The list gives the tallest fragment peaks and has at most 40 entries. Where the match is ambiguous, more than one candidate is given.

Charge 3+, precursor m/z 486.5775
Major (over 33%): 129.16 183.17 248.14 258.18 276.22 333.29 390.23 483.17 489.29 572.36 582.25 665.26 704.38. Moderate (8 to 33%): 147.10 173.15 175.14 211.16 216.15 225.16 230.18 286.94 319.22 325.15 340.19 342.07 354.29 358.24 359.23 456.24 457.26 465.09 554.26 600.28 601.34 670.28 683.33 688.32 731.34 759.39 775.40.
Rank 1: HSEEVTASQVAATK - 99%
Modified residues: none
Chemical formula: C60H100N18O24
Calculated mass: 1456.7158 Da
Mass error: -3.5 ppm
Intensity explained: 54%
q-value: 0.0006
Source protein: Plectin (PLEC, Q15149)
Protein's organism: Homo sapiens
Neutral mass: 1456.711 Da
Order taken from the database: H1-S2, S8-Q9
Peak identities: 147.10 y(1); 248.14 y(2); 319.22 y(3); 390.23 y(4); 489.29 y(5); 704.38 y(7); 775.40 y(8); 225.16 b(2); 483.17 b(4); 582.25 b(5); 683.33 b(6); 342.07 b(6) 2+; 129.16 y(1)-H2O; 230.18 y(2)-H2O; 600.28 y(6)-NH3; 465.09 b(4)-H2O; 665.26 b(6)-H2O; 554.26 a(5)

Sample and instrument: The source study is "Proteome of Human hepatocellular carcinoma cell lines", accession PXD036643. Taxonomy: Homo sapiens. Cells lysed in T-PER with sonication, FASP trypsin digestion, high-pH reversed-phase tip fractionation into six fractions; nanoLC C18 80-min gradient on Orbitrap Fusion Lumos, DDA with HCD and ion-trap MS2. Sample conditions: run type: fraction series; strain: HCCLM3; material: cultured cells; health: hepatocellular carcinoma; medium: DMEM with 10% fetal bovine serum; extract: whole-cell lysate tryptic peptides, high-pH reversed-phase fractionated; fraction: 1. Cleaved with trypsin. Fragmentation was done with HCD. MS2 resolution: low (0.5 m/z tolerance).